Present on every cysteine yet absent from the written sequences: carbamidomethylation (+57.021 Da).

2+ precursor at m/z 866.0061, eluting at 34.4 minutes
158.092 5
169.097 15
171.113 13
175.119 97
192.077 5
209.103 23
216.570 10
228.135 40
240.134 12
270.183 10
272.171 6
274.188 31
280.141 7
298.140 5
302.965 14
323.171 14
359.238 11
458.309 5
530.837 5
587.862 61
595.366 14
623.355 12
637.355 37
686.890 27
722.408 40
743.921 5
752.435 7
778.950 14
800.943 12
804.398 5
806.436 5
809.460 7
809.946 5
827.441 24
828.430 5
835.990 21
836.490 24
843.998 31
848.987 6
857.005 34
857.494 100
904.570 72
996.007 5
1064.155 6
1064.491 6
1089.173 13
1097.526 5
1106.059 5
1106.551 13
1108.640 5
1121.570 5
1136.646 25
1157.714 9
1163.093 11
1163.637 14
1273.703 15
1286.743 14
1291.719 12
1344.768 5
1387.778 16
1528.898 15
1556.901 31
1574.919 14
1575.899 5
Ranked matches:
1. INVTENRPVLHVALR 99%
Modified residues: none
Mass error: +1.4 ppm
Bond coverage: 10 of 14
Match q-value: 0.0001
Protein: Glucose-6-phosphate isomerase (pgi, Q0RUK4)
Measured neutral mass: 1729.998 Da
Fragment ions: {"y1": 175.119, "y3": 359.238, "y4": 458.309, "y5": 595.366, "y8": 904.570, "y9++": 530.837, "y10++": 587.862, "y13++": 752.435, "y14++": 809.460, "b2": 228.135, "b7": 827.441, "b10": 1136.646, "b11": 1273.703, "b11++": 637.355, "b12++": 686.890, "b13++": 722.408, "b14": 1556.901, "b14++": 778.950, "y1-NH3": 158.092, "y11-NH3": 1286.743, "y12-NH3": 1387.778, "y13-NH3++": 743.921, "y14-NH3++": 800.943, "a14": 1528.898, "parent-H2O++": 857.005, "parent-NH3++": 857.494, "int(VA)": 171.113}

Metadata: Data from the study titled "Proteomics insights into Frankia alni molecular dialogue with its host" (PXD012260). The biological source of the sample is Frankia alni ACN14a. Digestion of the proteins employed trypsin. Data acquired on Q Exactive.